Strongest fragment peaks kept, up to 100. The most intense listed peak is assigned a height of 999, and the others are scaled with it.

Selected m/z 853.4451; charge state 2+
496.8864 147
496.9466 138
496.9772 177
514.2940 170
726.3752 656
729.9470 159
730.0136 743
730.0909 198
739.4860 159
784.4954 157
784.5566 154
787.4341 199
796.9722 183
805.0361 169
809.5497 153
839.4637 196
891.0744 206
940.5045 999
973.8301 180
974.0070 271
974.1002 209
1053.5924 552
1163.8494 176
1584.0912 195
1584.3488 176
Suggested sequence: TAGM(ox)YLITIPDELPR
Estimated probability: 0.90
Molecular formula: C76H124N18O24S | Calculated monoisotopic mass: 1704.8757 Da | Precursor mass error: -0.0 ppm | Intensity explained: 38% | From protein: Clathrin heavy chain (SS50377_14164, V6LQ88) | Residues: 1452-1466 | Residues whose order the peaks leave open: T1-L6, P10-D11, E12-R15
Identified fragments: {"y(4)": 514.29, "y(6)": 726.38, "y(7)": 839.46, "y(8)": 940.50, "y(9)": 1053.59}

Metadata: Species: Spironucleus salmonicida. Sample conditions: extract: native anti-HA co-immunoprecipitation eluate. Digestion was done with trypsin. Acquired on Orbitrap Fusion Lumos.